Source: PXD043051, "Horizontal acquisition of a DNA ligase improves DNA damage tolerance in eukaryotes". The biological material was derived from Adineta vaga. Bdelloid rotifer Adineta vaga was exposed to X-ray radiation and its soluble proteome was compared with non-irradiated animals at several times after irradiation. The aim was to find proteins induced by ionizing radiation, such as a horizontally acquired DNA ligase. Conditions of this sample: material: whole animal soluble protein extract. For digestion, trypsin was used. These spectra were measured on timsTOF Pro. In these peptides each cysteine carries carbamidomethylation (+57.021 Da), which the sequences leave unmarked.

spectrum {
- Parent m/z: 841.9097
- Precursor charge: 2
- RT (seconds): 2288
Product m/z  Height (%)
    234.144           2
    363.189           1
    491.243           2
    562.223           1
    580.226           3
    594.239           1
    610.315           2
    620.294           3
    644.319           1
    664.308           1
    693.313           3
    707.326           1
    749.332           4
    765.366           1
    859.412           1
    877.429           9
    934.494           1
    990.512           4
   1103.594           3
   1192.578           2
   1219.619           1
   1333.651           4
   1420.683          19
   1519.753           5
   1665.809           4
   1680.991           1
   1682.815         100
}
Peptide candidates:
1. YVSDDLLKEEQESK (confidence 0.99)
Chemical formula: C72H115N17O29
Calculated mass: 1681.8047 Da
Error: +0.1 ppm
Matched intensity: 91%
Bonds covered: 11 of 13
Neutral mass: 1681.805 Da
Fragment assignments:
234.14	y2
363.19	y3
491.24	y4
620.29	y5
749.33	y6
877.43	y7
990.51	y8
1103.59	y9
1333.65	y11
1420.68	y12
1519.75	y13
580.23	b5
693.31	b6
934.49	b8
1192.58	b10
859.41	y7-H2O
1682.82	precursor